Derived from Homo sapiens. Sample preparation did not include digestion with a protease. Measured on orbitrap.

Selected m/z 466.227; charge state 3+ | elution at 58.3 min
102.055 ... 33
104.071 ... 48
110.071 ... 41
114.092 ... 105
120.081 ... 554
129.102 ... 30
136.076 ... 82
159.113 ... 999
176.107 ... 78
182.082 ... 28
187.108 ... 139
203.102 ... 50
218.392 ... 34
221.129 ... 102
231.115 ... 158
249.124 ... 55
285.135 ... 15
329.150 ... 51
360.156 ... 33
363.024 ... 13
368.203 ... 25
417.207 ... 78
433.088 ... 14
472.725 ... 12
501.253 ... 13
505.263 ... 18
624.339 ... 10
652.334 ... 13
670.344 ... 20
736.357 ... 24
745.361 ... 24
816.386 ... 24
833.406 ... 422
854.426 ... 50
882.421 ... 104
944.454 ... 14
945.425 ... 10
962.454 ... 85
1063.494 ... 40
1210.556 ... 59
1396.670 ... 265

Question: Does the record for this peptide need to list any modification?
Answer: No modification to report.

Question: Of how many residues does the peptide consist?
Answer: It contains 11 residues.

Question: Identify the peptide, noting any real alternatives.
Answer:
* SVFTEPNRHFY - almost certain, 99%

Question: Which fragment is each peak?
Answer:
182.082: y1
329.150: y2
736.357: y5
833.406: y6
417.207: y6^2
962.454: y7
1063.494: y8
1210.556: y9
187.108: b2
816.386: y6-NH3
944.454: y7-H2O
945.425: y7-NH3
472.725: y7-H2O^2
159.113: a2
1396.670: precursor
221.129: internal FT-CO
231.115: internal FT-H2O
249.124: internal FT
285.135: internal HF
368.203: internal PNR
505.263: internal PNRH
652.334: internal PNRHF
102.055: imm(E)
110.071: imm(H)
120.081: imm(F)
136.076: imm(Y)

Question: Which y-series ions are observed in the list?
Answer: y1, y2, y5, y6, y7, y8 and y9.

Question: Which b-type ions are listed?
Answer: b2.